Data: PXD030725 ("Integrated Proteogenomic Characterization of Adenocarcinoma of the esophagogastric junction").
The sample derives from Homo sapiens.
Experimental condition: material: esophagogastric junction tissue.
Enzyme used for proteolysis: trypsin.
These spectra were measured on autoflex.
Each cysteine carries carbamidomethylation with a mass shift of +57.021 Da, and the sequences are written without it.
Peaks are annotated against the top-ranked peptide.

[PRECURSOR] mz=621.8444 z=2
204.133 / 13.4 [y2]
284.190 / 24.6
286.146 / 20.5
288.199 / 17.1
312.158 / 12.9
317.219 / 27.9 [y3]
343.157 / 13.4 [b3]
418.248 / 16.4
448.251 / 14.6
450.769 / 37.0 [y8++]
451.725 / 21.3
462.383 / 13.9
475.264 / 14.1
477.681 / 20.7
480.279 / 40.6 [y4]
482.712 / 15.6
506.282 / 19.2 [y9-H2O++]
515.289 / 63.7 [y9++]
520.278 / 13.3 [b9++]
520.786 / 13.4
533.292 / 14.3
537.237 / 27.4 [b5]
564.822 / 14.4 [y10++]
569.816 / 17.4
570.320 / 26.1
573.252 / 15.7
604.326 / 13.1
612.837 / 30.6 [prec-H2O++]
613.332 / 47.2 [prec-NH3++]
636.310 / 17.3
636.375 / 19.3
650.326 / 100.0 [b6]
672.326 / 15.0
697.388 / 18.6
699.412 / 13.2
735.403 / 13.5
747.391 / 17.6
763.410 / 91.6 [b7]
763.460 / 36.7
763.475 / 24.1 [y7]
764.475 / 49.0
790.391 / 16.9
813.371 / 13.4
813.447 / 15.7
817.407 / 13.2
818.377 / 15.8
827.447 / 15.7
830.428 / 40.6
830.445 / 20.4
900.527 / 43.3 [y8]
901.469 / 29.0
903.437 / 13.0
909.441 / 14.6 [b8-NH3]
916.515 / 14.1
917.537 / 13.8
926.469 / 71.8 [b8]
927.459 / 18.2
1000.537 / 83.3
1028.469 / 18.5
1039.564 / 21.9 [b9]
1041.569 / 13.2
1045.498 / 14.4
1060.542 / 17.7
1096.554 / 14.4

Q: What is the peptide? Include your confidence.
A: NVEHGIIYIGK 99%